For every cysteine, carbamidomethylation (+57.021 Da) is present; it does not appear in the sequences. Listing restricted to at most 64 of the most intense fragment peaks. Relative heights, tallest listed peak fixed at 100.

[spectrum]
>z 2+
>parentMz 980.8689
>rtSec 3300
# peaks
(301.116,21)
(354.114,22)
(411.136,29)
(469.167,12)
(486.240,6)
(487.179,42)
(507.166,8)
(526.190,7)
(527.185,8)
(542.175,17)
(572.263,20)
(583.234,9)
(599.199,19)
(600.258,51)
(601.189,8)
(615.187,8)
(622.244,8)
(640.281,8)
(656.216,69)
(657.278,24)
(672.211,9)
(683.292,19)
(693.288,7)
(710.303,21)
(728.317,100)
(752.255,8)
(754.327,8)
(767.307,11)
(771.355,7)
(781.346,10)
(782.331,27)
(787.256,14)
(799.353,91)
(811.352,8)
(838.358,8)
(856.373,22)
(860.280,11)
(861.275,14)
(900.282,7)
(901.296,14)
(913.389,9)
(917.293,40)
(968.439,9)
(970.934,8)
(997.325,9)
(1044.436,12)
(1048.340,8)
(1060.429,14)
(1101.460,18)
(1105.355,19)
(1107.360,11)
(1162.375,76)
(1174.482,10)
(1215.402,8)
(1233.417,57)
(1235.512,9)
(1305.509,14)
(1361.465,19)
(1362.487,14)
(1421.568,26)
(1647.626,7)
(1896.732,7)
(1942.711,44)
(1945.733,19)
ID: NDAADLGAAGGMGGM(+15.99)GGMGGMM(+15.99) (prob. 0.40); or NDAADLGAAGGMGGM(+15.99)GGMGGM(+15.99)M (prob. 0.30); or NDAADLGAAGGM(+15.99)GGMGGMGGM(+15.99)M (prob. 0.15); or NDAADLGAAGGM(+15.99)GGMGGMGGMM(+15.99) (prob. 0.10)
Protein match: Chaperonin GroEL (groEL, P0A6F7)
Location: 527-548
Species: Escherichia coli
Precursor neutral mass: 1959.723 Da
Assigned peaks (first sequence):
354.114: y3
411.136: y4
542.175: y5
599.199: y6
656.216: y7
860.280: y9
917.293: y10
1048.340: y11
1105.355: y12
1162.375: y13
1233.417: y14
1361.465: y16
301.116: b3
487.179: b5
600.258: b6
657.278: b7
728.317: b8
799.353: b9
856.373: b10
913.389: b11
1044.436: b12
1101.460: b13
1305.509: b15
469.167: b5-H2O
583.234: b6-NH3
710.303: b8-H2O
781.346: b9-H2O
782.331: b9-NH3
838.358: b10-H2O
1647.626: b20-NH3
572.263: a6
771.355: a9

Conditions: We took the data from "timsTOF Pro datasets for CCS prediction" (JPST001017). The sample originates from Escherichia coli. The sample: run type: fraction series; extract: tryptic digest, SCX StageTip fractionation; fraction: SCX fraction 2. Enzymatic digestion was performed using trypsin. Spectra from timsTOF Pro.